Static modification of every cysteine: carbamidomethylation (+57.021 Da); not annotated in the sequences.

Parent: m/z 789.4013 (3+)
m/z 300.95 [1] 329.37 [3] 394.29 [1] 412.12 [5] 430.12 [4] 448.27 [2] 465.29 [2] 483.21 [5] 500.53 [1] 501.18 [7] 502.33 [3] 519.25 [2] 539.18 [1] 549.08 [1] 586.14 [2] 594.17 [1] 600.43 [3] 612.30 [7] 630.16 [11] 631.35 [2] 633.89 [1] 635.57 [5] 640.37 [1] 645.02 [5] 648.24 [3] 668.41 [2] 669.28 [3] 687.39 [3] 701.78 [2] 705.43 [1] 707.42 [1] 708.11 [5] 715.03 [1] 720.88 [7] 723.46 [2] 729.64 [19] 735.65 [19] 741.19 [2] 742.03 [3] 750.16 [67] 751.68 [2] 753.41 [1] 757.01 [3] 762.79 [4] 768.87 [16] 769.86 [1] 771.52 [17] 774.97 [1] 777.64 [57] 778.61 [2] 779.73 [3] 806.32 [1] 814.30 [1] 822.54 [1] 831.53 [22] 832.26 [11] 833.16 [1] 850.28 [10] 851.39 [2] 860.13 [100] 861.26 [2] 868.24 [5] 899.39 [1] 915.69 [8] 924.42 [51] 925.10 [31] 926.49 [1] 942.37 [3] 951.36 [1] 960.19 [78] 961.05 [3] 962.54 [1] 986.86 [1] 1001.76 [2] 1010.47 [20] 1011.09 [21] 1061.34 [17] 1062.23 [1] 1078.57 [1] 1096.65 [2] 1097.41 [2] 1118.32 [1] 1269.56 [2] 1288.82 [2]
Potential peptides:
1) SGTTTAEGYPIGNDVTSDLAIRK - 0.99
Modifications: none
Chemical formula: C100H164N28O38
Monoisotopic mass: 2365.1761 Da
Precursor error: +2.5 ppm
Intensity explained: 59%
Bond coverage: 9 of 22
From protein: ABC transporter substrate-binding protein (FXB42_09930, A0A5D0WKR7)
Location: 271-293
Measured neutral mass: 2365.182 Da
Stretches of unproven order: S1-T3, P10-I11, G12-D18, L19-K23
Matched peaks: y5+ at 600.43 | y12+ at 1288.82 | y12++ at 645.02 | y14++ +PI at 750.16 | y15++ +Y at 831.53 | y16++ +G at 860.13 | y17++ +E at 924.42 | y18++ +A at 960.19 | y19++ +T at 1010.47 | y20++ +T at 1061.34 | b5+ at 448.27 | b7+ +AE at 648.24 | b9+ +GY at 868.24 | y21-H2O+++ at 735.65 | b5-H2O+ at 430.12 | b6-H2O+ at 501.18 | b7-H2O+ at 630.16 | b8-H2O+ at 687.39 | b9-H2O+ at 850.28 | b6-H2O+ isotope at 502.33 | b7-H2O+ isotope at 631.35 | b9-H2O+ isotope at 851.39

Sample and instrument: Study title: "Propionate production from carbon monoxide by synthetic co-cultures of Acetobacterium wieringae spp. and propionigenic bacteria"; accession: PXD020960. Species listed for the study: Acetobacterium wieringae and Anaerotignum neopropionicum DSM 3847. The digest was prepared with trypsin. MS/MS on LTQ Orbitrap, fragmentation by CID. Low-resolution MS/MS; allow 0.5 m/z on fragment masses.